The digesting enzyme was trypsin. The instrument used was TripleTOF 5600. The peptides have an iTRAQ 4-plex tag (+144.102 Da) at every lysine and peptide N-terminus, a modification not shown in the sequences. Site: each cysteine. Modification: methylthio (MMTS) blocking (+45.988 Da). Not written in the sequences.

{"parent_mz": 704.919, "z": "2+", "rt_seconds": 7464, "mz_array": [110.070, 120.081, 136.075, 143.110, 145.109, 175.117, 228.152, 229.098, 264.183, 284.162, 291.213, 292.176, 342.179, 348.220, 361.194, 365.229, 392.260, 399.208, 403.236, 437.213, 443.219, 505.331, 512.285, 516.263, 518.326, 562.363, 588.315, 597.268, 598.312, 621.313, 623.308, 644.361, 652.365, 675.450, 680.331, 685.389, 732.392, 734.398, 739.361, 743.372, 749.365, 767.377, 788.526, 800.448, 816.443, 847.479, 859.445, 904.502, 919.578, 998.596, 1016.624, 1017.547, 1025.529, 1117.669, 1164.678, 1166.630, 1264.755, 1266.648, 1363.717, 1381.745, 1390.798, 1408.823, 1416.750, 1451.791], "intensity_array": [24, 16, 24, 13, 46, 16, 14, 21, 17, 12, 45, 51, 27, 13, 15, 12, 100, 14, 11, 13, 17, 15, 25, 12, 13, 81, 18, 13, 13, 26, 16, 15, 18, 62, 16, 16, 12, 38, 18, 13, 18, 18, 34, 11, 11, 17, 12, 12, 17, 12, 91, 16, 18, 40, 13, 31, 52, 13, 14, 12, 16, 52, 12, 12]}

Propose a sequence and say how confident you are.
{"FTPMLLGITK": "almost certain"}

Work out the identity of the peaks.
- y2, 392.260
- y8, 1016.624
- y4, 562.363
- y5, 675.450
- b1, 292.176
- intact tag, 145.109
- y1, 291.213
- y9, 1117.669
- b5, 734.398
- y6, 788.526
- b4, 621.313
- internal-PMLLG, 512.285
- internal-PM, 229.098
- a1, 264.183
- b6, 847.479
- y7, 919.578
- Imm-F, 120.081
- a2, 365.229
- b7, 904.502

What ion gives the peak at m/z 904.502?
That peak, m/z 904.502, is b7: the first 7 residues (FTPMLLG), charge 1+.